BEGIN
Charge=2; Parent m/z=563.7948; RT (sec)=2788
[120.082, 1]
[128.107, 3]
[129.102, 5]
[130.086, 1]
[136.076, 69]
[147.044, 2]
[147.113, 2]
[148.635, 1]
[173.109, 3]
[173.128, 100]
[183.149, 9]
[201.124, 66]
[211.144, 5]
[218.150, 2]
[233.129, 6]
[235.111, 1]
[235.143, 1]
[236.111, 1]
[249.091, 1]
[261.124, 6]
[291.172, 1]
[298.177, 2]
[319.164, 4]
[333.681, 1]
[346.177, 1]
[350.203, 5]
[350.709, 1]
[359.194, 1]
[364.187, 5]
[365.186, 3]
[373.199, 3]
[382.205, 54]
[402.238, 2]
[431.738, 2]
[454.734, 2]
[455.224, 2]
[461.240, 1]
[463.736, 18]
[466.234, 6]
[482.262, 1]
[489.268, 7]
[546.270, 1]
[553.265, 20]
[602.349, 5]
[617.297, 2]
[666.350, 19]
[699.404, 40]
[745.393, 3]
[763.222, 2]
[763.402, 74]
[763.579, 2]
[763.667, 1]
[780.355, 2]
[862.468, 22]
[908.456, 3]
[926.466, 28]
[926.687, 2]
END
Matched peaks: 147.113: y1, 218.150: y2, 365.186: y3, 466.234: y4, 553.265: y5, 666.350: y6, 333.681: y6++, 763.402: y7, 382.205: y7++, 926.466: y8, 463.736: y8++, 201.124: b2, 364.187: b3, 461.240: b4, 129.102: y1-H2O, 130.086: y1-NH3, 402.238: y4-CH4SO, 489.268: y5-CH4SO, 602.349: y6-CH4SO, 699.404: y7-CH4SO, 745.393: y7-H2O, 350.203: y7-CH4SO++, 373.199: y7-H2O++, 862.468: y8-CH4SO, 908.456: y8-H2O, 431.738: y8-CH4SO++, 454.734: y8-H2O++, 455.224: y8-NH3++, 346.177: b3-H2O, 173.128: a2, 183.149: internal PL-CO, 211.144: internal PL, 233.129: internal YP-CO, 249.091: internal TM[Oxidation], 261.124: internal YP, 298.177: internal PLS, 617.297: internal PLSTM[Oxidation]A, 136.076: immonium Y
Best match: TVYPLSTM[Oxidation]AK (99%)
Mods: oxidation on M8 | Molecular formula: C50H83N11O16S | Monoisotopic mass: 1125.5740 Da | Precursor mass error: +0.9 ppm | Matched intensity: 95% | Organism: Ramazzottius varieornatus

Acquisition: The study's record names Ramazzottius varieornatus and Hypsibius exemplaris. The sample: material: storage cells; treatment: starved 48 h. The digesting enzyme was trypsin. Spectra were recorded on Orbitrap Exploris 480 using HCD fragmentation.